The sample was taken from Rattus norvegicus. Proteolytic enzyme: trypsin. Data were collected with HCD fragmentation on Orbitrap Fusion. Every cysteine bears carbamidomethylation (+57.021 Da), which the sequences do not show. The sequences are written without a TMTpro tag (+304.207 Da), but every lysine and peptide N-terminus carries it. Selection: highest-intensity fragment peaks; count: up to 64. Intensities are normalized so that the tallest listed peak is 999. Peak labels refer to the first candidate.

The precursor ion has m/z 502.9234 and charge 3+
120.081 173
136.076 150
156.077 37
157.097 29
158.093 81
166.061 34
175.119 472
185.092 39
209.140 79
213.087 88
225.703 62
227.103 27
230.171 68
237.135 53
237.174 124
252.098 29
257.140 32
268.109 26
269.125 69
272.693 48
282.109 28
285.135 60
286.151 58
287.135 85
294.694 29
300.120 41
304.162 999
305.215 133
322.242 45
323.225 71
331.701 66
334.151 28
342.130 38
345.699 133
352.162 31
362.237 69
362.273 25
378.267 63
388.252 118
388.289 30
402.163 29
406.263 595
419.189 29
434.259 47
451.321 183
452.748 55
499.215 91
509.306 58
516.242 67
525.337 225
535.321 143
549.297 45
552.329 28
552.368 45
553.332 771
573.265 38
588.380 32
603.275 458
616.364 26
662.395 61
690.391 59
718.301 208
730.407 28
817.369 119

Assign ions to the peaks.
imm. F = 120.081 | int(SP-CO) = 157.097 | y1-NH3 = 158.093 | y1 = 175.119 | int(SP) = 185.092 | int(HV-CO) = 209.140 | int(PD) = 213.087 | int(HV) = 237.135 | int(FH-CO) = 257.140 | int(DSP-H2O) = 282.109 | int(FH) = 285.135 | y2-H2O = 286.151 | y2-NH3 = 287.135 | int(DSP) = 300.120 | y2 = 304.162 | whole tag = 305.215 | int(PDE) = 342.130 | b3++ = 345.699 | int(HVD) = 352.162 | a1 = 378.267 | y3-NH3 = 402.163 | b1 = 406.263 | y3 = 419.189 | b5++ = 452.748 | y4-NH3 = 499.215 | y4 = 516.242 | a2 = 525.337 | b2-H2O = 535.321 | b2 = 553.332 | y5 = 603.275 | a3 = 662.395 | b3 = 690.391 | y6 = 718.301 | y7 = 817.369

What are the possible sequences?
- TFHVDSPDER, probability 0.99

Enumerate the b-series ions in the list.
b1, b2, b3 and b5.